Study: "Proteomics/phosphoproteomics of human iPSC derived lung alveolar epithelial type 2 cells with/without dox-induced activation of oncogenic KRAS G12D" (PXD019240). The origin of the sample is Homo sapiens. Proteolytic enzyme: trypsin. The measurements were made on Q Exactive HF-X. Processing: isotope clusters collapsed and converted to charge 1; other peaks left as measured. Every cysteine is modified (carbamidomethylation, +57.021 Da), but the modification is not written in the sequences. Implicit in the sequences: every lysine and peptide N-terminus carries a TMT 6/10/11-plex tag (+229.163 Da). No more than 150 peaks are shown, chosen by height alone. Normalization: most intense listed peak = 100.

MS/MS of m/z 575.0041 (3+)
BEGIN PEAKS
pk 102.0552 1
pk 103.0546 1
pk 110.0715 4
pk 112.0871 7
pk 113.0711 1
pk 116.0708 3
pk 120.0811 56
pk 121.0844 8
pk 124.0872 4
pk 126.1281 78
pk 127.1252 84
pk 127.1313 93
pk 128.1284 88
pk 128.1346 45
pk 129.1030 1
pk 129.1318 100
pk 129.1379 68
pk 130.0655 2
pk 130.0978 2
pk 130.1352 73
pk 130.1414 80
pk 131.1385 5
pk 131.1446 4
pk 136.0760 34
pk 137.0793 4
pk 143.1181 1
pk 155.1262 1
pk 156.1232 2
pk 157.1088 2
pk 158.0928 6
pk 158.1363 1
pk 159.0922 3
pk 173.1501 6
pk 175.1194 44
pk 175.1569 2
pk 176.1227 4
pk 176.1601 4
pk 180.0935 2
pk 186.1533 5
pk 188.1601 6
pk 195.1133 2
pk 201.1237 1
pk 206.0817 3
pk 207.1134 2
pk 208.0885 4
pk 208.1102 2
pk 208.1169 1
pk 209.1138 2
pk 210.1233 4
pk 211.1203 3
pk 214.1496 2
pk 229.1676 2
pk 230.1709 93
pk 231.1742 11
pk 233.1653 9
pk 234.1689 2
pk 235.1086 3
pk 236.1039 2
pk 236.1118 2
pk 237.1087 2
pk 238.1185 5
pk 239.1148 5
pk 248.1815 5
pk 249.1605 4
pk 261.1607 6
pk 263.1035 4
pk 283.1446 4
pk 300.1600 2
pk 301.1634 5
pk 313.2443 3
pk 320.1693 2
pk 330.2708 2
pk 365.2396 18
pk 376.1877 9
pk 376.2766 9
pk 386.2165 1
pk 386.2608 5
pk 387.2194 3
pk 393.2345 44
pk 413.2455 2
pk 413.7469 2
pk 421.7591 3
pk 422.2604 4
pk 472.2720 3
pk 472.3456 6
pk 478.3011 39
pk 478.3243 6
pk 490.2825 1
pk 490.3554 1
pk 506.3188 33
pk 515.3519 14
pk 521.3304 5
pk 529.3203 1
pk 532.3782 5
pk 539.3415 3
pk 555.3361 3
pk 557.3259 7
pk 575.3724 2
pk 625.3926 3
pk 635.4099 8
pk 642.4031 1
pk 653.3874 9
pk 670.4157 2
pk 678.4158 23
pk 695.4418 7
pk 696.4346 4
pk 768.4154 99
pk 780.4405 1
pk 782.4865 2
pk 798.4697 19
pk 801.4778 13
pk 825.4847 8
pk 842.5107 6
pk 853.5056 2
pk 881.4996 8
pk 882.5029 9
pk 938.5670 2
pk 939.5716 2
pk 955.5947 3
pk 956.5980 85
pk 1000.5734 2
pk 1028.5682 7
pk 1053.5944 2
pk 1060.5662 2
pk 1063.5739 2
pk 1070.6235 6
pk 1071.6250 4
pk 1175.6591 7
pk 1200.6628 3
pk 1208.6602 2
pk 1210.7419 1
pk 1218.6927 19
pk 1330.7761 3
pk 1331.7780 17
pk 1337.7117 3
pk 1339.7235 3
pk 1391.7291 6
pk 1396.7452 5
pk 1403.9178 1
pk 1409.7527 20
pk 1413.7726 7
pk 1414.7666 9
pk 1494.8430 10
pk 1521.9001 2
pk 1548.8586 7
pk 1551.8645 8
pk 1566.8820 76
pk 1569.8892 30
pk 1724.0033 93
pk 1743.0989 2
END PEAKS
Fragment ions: 175.12 y(1) +R, 532.38 y(2) +K, 695.44 y(3) +Y, 842.51 y(4) +F, 421.76 y(4)++, 955.59 y(5) +L, 478.30 y(5)++, 1070.62 y(6) +D, 1330.78 y(8) +IF, 393.23 b(1) +Y, 506.32 b(2) +I, 653.39 b(3) +F, 768.42 b(4) +D, 881.50 b(5) +L, 1028.57 b(6) +F, 157.11 y(1)-H2O, 158.09 y(1)-NH3, 515.35 y(2)-NH3, 678.42 y(3)-NH3, 825.48 y(4)-NH3, 413.25 y(4)-NH3++, 938.57 y(5)-NH3, 1053.59 y(6)-NH3, 1200.66 y(7)-NH3, 365.24 a(1), 478.32 a(2), 625.39 a(3), 853.51 a(5), 1000.57 a(6), 233.17 int. IF-CO, 235.11 int. FD-CO, 261.16 int. IF, 263.10 int. FD, 376.19 int. IFD, 521.33 int. YK, 112.09 immonium R-NH3, 120.08 immonium F, 136.08 immonium Y, 230.17 intact tag, 126.13 reporter ion, 127.13 reporter ion, 127.13 reporter ion, 128.13 reporter ion, 128.13 reporter ion, 129.13 reporter ion, 129.14 reporter ion, 130.14 reporter ion, 130.14 reporter ion, 131.14 reporter ion, 131.14 reporter ion, 121.08 immonium F isotope, 137.08 immonium Y isotope, 176.12 y(1) isotope, 231.17 intact tag isotope, 234.17 int. IF-CO isotope, 939.57 y(5)-NH3 isotope, 1071.63 y(6) isotope
Top hit: YIFDLFYKR, 0.99
Molecular formula: C80[13C]8H129N15[15N]2O18
Monoisotopic mass: 1721.9911 Da
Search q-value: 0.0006
Source protein: Protein BUD31 homolog (BUD31, P41223)
Residues: 59-67
Organism: Homo sapiens
Precursor neutral mass: 1721.990 Da